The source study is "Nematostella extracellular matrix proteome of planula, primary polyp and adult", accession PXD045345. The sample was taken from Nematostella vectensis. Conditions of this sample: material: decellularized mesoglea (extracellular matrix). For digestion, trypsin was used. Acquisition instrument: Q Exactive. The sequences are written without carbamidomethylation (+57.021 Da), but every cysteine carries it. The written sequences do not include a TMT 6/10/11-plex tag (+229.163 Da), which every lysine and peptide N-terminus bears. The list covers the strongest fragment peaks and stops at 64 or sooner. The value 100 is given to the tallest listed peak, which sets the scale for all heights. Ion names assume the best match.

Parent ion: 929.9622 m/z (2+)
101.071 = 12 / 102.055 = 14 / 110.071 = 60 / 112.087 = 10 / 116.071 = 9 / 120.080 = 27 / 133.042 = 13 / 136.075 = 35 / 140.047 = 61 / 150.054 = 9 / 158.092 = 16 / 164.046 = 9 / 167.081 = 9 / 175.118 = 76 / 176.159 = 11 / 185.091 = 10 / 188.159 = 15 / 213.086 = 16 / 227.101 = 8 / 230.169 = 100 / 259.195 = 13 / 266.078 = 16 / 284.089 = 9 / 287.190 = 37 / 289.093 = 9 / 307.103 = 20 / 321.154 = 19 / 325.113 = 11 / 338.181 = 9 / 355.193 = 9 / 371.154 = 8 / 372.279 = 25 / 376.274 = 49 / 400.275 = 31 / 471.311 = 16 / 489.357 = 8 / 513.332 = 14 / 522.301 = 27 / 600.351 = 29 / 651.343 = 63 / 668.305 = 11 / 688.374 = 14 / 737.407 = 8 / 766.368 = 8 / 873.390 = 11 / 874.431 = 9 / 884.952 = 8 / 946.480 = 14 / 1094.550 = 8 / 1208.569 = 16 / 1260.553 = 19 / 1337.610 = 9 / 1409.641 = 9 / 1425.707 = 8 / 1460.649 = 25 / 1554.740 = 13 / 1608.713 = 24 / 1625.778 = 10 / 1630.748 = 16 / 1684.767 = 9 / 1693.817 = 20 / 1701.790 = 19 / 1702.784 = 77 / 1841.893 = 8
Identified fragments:
* 102.055 = immonium E
* 112.087 = immonium R-NH3
* 120.080 = immonium F
* 133.042 = immonium C(cam)
* 136.075 = immonium Y
* 158.092 = y1-NH3
* 175.118 = y1
* 230.169 = tag ion
* 259.195 = a1
* 287.190 = b1
* 321.154 = y2-NH3
* 338.181 = y2
* 372.279 = a2
* 400.275 = b2
* 471.311 = b3
* 522.301 = y4
* 600.351 = b4
* 651.343 = y5
* 766.368 = y6
* 946.480 = b7
* 1208.569 = b9
* 1337.610 = b10
Peptide matches:
* GLAESCVFDEALYR (99%)
Mods: only the fixed ones; Chemical formula: C79[13C]4H128N19[15N]O26S; Precursor error: -1.9 ppm; Explained intensity: 46%; Backbone bonds with an ion: 10 of 13; Source protein: Laminin subunit gamma-1 (NEMVEDRAFT_v1g119462, A7SIF3); Residues: 328-341; Cleavage: one end was not made by the enzyme; Order taken from the database: S5-V7, A11-L12